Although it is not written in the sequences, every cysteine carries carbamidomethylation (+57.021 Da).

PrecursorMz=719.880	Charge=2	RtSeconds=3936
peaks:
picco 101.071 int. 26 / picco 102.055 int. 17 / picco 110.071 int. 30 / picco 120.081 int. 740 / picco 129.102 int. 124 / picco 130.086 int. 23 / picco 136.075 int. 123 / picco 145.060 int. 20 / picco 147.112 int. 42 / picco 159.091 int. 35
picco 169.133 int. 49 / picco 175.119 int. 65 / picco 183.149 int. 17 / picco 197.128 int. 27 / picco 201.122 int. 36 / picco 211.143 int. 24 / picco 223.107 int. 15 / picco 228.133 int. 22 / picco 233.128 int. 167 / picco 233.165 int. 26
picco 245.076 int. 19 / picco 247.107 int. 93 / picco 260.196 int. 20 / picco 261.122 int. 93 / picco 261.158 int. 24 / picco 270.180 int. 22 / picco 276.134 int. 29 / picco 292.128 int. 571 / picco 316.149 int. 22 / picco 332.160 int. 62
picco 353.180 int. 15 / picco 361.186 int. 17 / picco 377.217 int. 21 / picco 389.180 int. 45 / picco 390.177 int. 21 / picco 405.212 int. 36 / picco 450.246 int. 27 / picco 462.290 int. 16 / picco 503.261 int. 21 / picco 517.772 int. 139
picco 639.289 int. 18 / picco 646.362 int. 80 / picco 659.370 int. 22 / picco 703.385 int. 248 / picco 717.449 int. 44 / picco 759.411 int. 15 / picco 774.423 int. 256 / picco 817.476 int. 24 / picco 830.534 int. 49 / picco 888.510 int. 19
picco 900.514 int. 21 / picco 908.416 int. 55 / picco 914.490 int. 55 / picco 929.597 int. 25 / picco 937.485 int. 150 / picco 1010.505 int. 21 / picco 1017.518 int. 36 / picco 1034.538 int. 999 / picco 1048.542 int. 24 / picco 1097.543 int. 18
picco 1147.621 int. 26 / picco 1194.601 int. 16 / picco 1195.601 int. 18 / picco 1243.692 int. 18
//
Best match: SGFLPYAGPVFQR
Assignment confidence: very strong
Also possible: none found
Modifications: none | Chemical formula: C69H99N17O17 | Calculated monoisotopic mass: 1437.7405 Da | Intensity explained: 79% | Bond coverage: 9 of 12 | Protein match: Transportin-1-like (LOC116300679, A0A6P8IFD4) | Residues: 593-605 | Measured neutral mass: 1437.745 Da | Order not fixed by the main ion series: S1-G2, P9-V10, F11-Q12
Assigned peaks: 175.119 y1+ | 450.246 y3+ | 646.362 y5+ | 703.385 y6+ | 774.423 y7+ | 937.485 y8+ | 1034.538 y9+ | 517.772 y9++ | 1147.621 y10+ | 145.060 b2+ | 292.128 b3+ | 405.212 b4+ | 1017.518 y9-NH3+ | 377.217 a4+ | 169.133 PV-CO internal | 183.149 LP-CO internal | 197.128 PV internal | 211.143 LP internal | 233.128 PY-CO internal | 233.165 FL-CO internal | 261.122 PY internal | 261.158 FL internal | 276.134 FQ internal | 332.160 PYA internal | 389.180 PYAG internal | 101.071 Imm-Q | 120.081 Imm-F | 136.075 Imm-Y

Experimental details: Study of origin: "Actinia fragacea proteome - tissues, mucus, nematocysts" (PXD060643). Species sampled: Actinia fragacea. Sample details: material: nematocysts; extract: SDT buffer protein extract, trypsin digest. Protease for the digest: trypsin. Analysis was carried out on Q Exactive HF.